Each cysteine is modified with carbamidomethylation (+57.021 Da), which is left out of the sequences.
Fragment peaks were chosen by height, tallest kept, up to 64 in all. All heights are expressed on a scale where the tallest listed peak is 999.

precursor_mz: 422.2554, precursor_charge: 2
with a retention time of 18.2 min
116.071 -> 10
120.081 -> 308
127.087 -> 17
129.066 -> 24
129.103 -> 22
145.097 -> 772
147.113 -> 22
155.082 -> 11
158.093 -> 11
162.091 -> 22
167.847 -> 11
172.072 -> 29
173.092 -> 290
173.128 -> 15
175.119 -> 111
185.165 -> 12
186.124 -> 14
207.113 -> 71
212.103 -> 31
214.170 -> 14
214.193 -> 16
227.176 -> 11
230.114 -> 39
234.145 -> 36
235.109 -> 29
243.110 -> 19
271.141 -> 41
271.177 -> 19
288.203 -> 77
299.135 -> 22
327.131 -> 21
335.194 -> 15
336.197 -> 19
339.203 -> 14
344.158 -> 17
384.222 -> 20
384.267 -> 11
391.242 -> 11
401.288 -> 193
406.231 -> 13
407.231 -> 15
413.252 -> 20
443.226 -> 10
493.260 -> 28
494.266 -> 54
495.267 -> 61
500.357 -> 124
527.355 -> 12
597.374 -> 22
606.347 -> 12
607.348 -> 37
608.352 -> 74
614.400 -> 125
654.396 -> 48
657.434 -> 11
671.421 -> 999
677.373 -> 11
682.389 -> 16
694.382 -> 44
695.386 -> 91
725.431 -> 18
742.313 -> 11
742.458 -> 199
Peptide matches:
- TAGNVLLR, 99%
Chemical formula: C36H66N12O11; Bonds covered: 7 of 7; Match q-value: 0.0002; Protein match: Aminopeptidase NAALADL1 (naaladl1, A2BGQ8); Protein positions: 574-581; Protein's organism: Danio rerio; Precursor neutral mass: 842.496 Da; Order not fixed by the main ion series: none
Explained peaks:
int. AG 129.066
a2 145.097
b2-H2O 155.082
y1-NH3 158.093
int. GN 172.072
b2 173.092
y1 175.119
b3-H2O 212.103
int. LL 227.176
b3 230.114
int. AGN 243.110
int. GNV 271.141
y2-NH3 271.177
y2 288.203
b4-NH3 327.131
b4 344.158
int. GNVL 384.222
y3 401.288
precursor-H2O++ 413.252
b5 443.226
y4 500.357
y5-NH3 597.374
y5 614.400
y6-NH3 654.396
y6 671.421
y7-NH3 725.431
y7 742.458
Probably co-isolated: FSISATSK/2 at m/z 420.73, with y1 147.113, y2 234.145, b2 235.109, y3 335.194, y4 406.231, y5 493.260, y6 606.347

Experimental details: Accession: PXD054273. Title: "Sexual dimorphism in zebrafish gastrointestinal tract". Organism: Danio rerio. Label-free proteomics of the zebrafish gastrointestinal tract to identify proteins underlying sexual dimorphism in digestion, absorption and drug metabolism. Experimental condition: material: gastrointestinal tract. Digest: trypsin. For these measurements the instrument was Q Exactive HF and fragmentation was done by HCD.